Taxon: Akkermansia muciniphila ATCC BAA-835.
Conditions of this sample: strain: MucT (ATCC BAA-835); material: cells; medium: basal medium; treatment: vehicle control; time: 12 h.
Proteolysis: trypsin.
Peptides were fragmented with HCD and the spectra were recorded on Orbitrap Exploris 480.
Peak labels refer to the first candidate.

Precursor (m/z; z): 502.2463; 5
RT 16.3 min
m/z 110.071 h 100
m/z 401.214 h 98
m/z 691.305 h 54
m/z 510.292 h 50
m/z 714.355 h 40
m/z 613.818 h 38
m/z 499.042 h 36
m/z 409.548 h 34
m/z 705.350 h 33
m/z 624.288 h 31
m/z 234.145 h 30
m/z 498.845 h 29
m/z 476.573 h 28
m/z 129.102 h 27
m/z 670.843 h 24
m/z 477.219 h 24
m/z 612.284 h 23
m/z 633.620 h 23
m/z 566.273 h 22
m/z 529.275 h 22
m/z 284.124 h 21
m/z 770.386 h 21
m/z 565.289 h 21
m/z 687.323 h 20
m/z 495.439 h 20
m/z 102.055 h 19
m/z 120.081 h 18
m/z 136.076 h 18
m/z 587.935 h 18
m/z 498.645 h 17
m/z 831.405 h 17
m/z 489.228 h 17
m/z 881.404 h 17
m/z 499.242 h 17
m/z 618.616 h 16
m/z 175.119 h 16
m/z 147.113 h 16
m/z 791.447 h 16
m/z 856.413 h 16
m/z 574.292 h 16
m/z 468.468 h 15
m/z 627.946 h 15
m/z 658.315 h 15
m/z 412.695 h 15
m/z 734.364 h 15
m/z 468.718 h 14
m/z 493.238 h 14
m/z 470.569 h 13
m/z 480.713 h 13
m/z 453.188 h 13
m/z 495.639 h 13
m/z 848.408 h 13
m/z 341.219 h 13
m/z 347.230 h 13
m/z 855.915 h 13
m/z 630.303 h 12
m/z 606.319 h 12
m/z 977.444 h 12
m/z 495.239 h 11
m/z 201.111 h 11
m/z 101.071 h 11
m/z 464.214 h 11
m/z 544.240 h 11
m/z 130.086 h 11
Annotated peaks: y1 = 147.113, y2 = 234.145, y3 = 347.230, y4 = 510.292, y9²⁺ = 574.292, b5 = 630.303, b6 = 687.323, b7²⁺ = 412.695, b8²⁺ = 477.219, b11²⁺ = 612.284, b15²⁺ = 881.404, b15³⁺ = 587.935, b16³⁺ = 633.620, y1-H2O = 129.102, y1-NH3 = 130.086, y9-H2O²⁺ = 565.289, precursor-H2O⁵⁺ = 498.645, precursor-NH3⁵⁺ = 498.845, Imm-E = 102.055, Imm-H = 110.071, Imm-Y = 136.076, precursor-NH3⁵⁺ iso1 = 499.042, precursor-NH3⁵⁺ iso2 = 499.242
Likeliest peptide: RMVNEGHEVGNHTWNHVYLSK
How sure: 0.99
PTMs: none; Chemical formula: C109H163N35O32S; Calculated mass: 2506.1924 Da; Explained intensity: 40%; Backbone bonds with an ion: 12 of 20; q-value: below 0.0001; Source protein: Polysaccharide deacetylase (Amuc_1500, B2UL49); Taxon: Akkermansia muciniphila; Neutral mass: 2506.195 Da; Order taken from the database: R1-E5, V9-N11, T13-N15
Probable co-eluting peptide: WEHLPANEQPER [z=3] - y1 = 175.119, y3 = 401.214, b3 = 453.188, y4 = 529.275, b4 = 566.273, y5 = 658.315, b6 = 734.364, b7 = 848.408, b8 = 977.444